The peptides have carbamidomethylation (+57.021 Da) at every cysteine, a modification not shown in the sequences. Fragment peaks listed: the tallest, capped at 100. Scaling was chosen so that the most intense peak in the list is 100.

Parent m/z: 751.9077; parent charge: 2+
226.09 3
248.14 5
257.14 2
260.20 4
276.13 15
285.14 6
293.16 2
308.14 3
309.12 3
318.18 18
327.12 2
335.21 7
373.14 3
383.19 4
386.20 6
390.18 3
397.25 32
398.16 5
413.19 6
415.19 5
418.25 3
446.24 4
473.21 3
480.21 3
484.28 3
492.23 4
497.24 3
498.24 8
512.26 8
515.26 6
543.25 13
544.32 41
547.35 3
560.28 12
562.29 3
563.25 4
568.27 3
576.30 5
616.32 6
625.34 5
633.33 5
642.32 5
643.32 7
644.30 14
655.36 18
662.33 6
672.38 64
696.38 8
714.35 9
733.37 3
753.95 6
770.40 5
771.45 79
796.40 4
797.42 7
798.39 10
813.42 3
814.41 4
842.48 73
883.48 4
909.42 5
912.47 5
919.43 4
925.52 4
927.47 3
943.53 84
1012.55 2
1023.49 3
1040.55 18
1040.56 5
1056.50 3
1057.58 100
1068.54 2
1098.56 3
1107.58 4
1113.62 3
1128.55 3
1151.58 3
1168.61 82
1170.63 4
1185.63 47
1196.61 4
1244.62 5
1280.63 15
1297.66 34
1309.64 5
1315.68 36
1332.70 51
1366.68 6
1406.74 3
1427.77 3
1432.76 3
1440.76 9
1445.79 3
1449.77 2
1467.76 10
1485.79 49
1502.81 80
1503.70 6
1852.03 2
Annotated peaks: 260.20 y2+ +LK, 397.25 y3+ +H, 544.32 y4+ +F, 672.38 y5+ +Q, 771.45 y6+ +V, 842.48 y7+ +A, 943.53 y8+ +T, 1057.58 y9+ +N, 1185.63 y10+ +Q, 1332.70 y11+ +F, 1445.79 y12+ +L, 318.18 b3+ +GLF, 446.24 b4+ +Q, 560.28 b5+ +N, 655.36 y5-NH3+, 925.52 y8-H2O+, 1040.55 y9-NH3+, 1168.61 y10-NH3+, 1315.68 y11-NH3+, 1427.77 y12-H2O+, 543.25 b5-NH3+, 643.32 b6-H2O+, 644.30 b6-NH3+, 813.42 b8-H2O+, 814.41 b8-NH3+, 418.25 a4+, 1502.81 prec+, 248.14 internal-FQ-CO, 276.13 internal-FQ, 285.14 internal-FH, 390.18 internal-FQN, 415.19 internal-QNTA, 512.26 internal-VQFH
What it could be:
* GLFQNTAVQFHLK	99%
Error: -2.2 ppm; Matched intensity: 71%; Bond coverage: 11 of 12; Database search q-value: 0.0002; Taxon: Mus musculus

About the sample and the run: In terms of species, the sample is from Mus musculus. Experimental condition: treatment: proximity-dependent biotinylation of Lima1 interactors; extract: anti-biotin antibody enrichment of biotinylated peptides. enzyme=trypsin. Acquisition instrument: timsTOF Pro. The peak lists were processed by MaxQuant, which moves fragments of known charge to their 1+ m/z.